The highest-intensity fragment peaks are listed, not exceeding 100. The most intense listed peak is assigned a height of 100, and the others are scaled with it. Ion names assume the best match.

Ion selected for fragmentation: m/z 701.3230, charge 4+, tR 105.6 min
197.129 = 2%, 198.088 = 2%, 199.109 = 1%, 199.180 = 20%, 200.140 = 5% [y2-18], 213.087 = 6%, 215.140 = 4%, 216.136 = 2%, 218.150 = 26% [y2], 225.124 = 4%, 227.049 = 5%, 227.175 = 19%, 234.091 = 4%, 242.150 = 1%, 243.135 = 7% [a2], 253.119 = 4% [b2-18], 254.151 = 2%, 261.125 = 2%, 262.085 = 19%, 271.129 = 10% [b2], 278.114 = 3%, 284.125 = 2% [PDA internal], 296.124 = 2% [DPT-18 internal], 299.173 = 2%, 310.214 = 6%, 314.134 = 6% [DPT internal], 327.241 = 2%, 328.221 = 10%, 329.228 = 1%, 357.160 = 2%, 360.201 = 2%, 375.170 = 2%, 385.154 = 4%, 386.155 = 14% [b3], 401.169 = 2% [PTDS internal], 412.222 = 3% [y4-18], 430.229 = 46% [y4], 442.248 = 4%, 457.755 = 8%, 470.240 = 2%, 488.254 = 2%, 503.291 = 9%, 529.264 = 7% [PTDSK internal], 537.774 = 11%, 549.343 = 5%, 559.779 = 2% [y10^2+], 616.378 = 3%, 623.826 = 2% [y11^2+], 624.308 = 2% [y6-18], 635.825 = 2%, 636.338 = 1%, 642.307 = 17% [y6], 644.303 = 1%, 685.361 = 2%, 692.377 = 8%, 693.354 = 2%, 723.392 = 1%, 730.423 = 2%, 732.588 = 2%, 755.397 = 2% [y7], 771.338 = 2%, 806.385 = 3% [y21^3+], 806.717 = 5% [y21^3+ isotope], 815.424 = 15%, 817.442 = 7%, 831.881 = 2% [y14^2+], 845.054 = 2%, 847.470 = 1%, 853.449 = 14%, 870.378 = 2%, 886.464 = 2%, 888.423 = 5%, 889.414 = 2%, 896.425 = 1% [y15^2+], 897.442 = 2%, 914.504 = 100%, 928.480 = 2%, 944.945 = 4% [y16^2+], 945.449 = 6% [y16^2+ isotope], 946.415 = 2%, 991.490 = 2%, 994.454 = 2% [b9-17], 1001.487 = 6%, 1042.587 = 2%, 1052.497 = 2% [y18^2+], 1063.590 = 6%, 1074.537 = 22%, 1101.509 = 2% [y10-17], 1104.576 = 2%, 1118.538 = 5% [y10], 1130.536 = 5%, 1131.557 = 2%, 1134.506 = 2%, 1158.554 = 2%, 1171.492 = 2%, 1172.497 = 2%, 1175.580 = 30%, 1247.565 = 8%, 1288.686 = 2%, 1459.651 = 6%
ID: (ac)-IDDPTDSKPEDWDKPEHIPDPDAK
ID confidence: firm
Elemental formula: C122H180N30O46 | Calculated mass: 2801.2668 Da | Precursor mass error: -1.4 ppm | Intensity explained: 30% | Bonds covered: 12 of 23 | Taxon: Homo sapiens | Stretches of unproven order: I1-D2, P4-D6, S7-K8, D11-D13, P15-H17, P19-D20, P21-D22, A23-K24

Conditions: Taxonomy: Homo sapiens. Sample details: strain: OVISE; material: cultured cells; genotype: ARID1A mutant with tet-inducible wild-type ARID1A; treatment: vehicle (DMSO); time: 96 h; medium: RPMI 1640 with 10% fetal calf serum. Digestion was done with trypsin. Acquired with HCD fragmentation.